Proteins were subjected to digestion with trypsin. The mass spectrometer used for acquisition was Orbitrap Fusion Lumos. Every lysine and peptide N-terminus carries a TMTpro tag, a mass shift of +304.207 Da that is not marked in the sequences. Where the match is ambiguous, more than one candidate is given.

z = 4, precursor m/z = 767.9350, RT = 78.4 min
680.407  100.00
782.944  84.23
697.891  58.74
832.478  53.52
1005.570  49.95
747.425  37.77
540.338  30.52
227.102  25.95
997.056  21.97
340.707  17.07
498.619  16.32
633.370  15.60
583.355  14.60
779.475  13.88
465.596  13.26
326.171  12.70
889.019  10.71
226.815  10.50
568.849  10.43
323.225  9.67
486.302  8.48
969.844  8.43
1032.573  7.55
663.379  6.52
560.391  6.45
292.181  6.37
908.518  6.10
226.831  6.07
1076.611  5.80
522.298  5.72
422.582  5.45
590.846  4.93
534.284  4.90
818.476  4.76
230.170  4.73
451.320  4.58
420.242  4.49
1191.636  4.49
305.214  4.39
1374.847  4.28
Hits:
* DNIKGEEVAVLTDAPEVPPPITR [99%]
Mass error: +1.9 ppm | Bonds covered: 18 of 22 | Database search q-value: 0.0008 | Protein match: Copper-containing nitrite reductase (Bd2608, Q6MK08) | Residues: 26-48 | Species: Bdellovibrio bacteriovorus | Specificity: one end was not made by the enzyme | Residues whose order the peaks leave open: I3-K4, P20-R23
Fragment ions: 680.407 [y6], 782.944 [b9²⁺], 697.891 [b7²⁺], 832.478 [b10²⁺], 1005.570 [y9], 747.425 [b8²⁺], 540.338 [b4²⁺], 227.102 [int(PE)], 997.056 [b13²⁺], 340.707 [y6²⁺], 633.370 [b6²⁺], 583.355 [y5], 779.475 [y7], 326.171 [int(PEV)], 889.019 [b11²⁺], 568.849 [b5²⁺], 486.302 [y4], 1032.573 [b14²⁺], 663.379 [y6-NH3], 292.181 [y5²⁺], 908.518 [y8], 1076.611 [y10], 534.284 [b2], 420.242 [b1], 1191.636 [y11], 305.214 [whole tag]